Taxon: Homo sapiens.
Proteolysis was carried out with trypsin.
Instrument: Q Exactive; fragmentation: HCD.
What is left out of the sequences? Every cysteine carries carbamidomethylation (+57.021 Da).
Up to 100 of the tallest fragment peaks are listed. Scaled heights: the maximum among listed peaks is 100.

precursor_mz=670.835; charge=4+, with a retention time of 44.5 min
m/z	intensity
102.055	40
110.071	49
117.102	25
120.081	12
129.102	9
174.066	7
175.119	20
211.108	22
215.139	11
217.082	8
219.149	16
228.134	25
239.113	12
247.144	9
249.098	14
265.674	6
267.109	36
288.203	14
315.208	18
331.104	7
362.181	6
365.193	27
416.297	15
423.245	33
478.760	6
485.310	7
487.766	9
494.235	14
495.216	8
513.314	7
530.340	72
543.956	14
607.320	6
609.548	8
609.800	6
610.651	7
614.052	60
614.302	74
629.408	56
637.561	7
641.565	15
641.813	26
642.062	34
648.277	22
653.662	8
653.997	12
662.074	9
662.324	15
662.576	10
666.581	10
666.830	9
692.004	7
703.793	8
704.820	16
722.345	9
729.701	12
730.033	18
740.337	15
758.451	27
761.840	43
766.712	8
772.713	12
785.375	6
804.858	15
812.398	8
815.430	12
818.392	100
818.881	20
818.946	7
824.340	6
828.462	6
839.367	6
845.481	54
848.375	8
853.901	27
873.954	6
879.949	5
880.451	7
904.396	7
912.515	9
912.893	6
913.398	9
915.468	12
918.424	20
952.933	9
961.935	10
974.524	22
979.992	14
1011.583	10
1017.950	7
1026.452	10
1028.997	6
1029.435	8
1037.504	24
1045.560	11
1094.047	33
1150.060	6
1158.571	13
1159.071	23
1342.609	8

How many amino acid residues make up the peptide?
The peptide has 23 residues.

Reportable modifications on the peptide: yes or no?
Affirmative: deamidation on Q18.

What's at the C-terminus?
R, that is, arginine.

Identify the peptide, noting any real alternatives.
#1 VQHELDEAEERADIAESQ[Deamidated]VNKLR (99%)

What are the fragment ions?
102.055 is Imm-E, 110.071 is Imm-H, 175.119 is y1, 211.108 is b2-NH3, 217.082 is internal ES, 228.134 is b2, 239.113 is internal HE-CO, 249.098 is internal HE-H2O, 265.674 is y4++, 267.109 is internal HE, 288.203 is y2, 315.208 is y5++, 365.193 is b3, 416.297 is y3, 423.245 is y7++, 478.760 is y8-H2O++, 487.766 is y8++, 494.235 is b4, 495.216 is internal HELD, 513.314 is y4-NH3, 530.340 is y4, 543.956 is y14+++, 607.320 is b5, 610.651 is y16+++, 614.052 is y21++++, 614.302 is y21++++ isotope, 629.408 is y5, 653.662 is y17+++, 653.997 is y17+++ isotope, 666.581 is precursor-NH3++++, 666.830 is precursor-NH3++++ isotope, 692.004 is y18+++, 722.345 is b6, 729.701 is y19+++, 730.033 is y19+++ isotope, 758.451 is y6, 761.840 is b13++, 772.713 is y20+++, 815.430 is y14++, 828.462 is y7-NH3, 845.481 is y7, 853.901 is b15++, 879.949 is y15++, 880.451 is y15++ isotope, 915.468 is y16++, 918.424 is b16++, 952.933 is b17-H2O++, 961.935 is b17++, 974.524 is y8, 979.992 is y17++, 1017.950 is b18-NH3++, 1026.452 is b18++, 1028.997 is y18-NH3++, 1037.504 is y18++, 1045.560 is y9, 1094.047 is y19++, 1150.060 is y20-NH3++, 1158.571 is y20++, 1159.071 is y20++ isotope